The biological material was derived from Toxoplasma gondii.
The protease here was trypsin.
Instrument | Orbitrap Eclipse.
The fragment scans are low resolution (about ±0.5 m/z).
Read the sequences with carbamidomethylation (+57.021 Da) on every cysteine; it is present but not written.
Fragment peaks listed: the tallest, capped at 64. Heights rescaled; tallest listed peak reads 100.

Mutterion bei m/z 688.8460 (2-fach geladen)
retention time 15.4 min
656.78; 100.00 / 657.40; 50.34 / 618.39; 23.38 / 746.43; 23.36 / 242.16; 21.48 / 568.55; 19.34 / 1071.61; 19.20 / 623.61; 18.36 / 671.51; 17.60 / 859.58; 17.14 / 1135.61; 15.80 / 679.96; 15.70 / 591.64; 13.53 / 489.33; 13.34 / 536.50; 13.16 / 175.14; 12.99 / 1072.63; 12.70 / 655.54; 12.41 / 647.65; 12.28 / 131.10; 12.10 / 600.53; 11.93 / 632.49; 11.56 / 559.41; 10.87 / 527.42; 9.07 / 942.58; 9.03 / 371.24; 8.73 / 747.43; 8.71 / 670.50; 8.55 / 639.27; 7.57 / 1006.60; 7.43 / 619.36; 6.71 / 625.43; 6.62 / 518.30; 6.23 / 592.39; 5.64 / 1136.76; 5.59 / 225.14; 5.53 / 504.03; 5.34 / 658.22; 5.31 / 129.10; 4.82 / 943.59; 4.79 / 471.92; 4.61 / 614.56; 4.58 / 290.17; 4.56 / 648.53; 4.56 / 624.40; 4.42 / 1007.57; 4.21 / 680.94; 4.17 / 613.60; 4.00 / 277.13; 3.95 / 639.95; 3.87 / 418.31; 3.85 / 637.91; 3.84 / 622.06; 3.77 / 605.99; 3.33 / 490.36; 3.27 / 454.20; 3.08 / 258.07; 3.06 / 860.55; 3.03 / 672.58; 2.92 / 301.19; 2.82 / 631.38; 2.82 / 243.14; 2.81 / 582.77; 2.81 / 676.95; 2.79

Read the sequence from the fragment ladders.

Converting the precursor at m/z 688.8460 (2+) to neutral mass gives 1375.677 Da.

y-ion ladder, read starting at the C-terminus, from H2O plus a proton (19.018):
y1 175.14: +156.12 = R
y3 418.31: +243.17 = possibly D + K/Q, or E + N, or G + W, or R + S (order not shown)
y4 489.33: +71.02 = A
y5 618.39: +129.06 = E
y6 746.43: +128.04 = K/Q
y7 859.58: +113.15 = L/I
y8 1006.60: +147.02 = perhaps F, or M(+15.99)
y9 1135.61: +129.01 = E
Step from the final y ion to the whole peptide (MH+): 241.07 = possibly K/Q + L/I (order not shown)

The b series goes from the N-terminus, and its starting value is a proton (1.007):
b2 242.16: +241.15 = possibly K/Q + L/I (order not shown)
b3 371.24: +129.08 = E
b4 518.30: +147.06 = perhaps F, or M(+15.99)
b5 631.38: +113.08 = L/I

Result: {241.15}E{147.06}L(K/Q)EA{243.17}R, incomplete where a mass is shown. Mass does not tell L from I, so L stands for either.

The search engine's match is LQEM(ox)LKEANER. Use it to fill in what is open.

241.15 = LQ (calculated 241.143)
147.06 = M(ox) (calculated 147.035)
243.17 = NE (calculated 243.086)
The peptide's calculated mass is 1375.677 Da.

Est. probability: 0.99
Annotated peaks: 175.14 y1 | 225.14 b2-NH3 | 242.16 b2 | 371.24 b3 | 418.31 y3 | 489.33 y4 | 518.30 b4 | 559.41 y9-H2O(2+) | 568.55 y9(2+) | 618.39 y5 | 619.36 y5 13C | 631.38 b5 | 632.49 y10(2+) | 679.96 precursor-H2O(2+) | 746.43 y6 | 747.43 y6 13C | 859.58 y7 | 942.58 b8-NH3 | 943.59 b8-NH3 13C | 1006.60 y8 | 1007.57 y8 13C | 1135.61 y9 | 1136.76 y9 13C